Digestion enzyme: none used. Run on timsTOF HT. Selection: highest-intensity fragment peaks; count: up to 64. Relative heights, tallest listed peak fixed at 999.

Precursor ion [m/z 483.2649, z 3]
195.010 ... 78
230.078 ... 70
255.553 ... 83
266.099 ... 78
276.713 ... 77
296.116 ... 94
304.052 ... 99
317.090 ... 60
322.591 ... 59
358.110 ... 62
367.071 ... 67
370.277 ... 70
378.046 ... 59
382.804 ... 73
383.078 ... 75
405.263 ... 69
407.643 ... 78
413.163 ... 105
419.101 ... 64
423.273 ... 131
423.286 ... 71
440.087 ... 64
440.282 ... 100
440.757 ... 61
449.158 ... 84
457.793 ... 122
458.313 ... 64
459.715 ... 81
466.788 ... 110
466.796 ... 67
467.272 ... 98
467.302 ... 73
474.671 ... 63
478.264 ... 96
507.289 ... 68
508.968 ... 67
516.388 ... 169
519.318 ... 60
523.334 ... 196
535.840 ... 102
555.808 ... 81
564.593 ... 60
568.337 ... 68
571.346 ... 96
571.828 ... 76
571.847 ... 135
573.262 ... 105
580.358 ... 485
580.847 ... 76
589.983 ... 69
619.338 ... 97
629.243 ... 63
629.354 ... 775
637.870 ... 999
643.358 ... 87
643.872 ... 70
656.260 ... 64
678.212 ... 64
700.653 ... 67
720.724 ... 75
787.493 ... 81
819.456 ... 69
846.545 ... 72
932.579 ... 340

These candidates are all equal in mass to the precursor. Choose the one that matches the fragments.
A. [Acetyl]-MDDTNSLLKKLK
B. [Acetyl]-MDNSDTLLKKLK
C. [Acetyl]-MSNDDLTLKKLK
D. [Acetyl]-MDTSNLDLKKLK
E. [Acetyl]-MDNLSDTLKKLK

E fits best.

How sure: 0.99
Peaks accounted for: 516.388 [y4] | 423.273 [y7 2+] | 932.579 [y8] | 466.796 [y8 2+] | 523.334 [y9 2+] | 580.358 [y10 2+] | 637.870 [y11 2+] | 457.793 [y8-H2O 2+] | 571.346 [y10-H2O 2+] | 571.847 [y10-NH3 2+] | 629.354 [y11-NH3 2+] | 230.078 [DN internal] | 467.302 [y8 2+ 13C]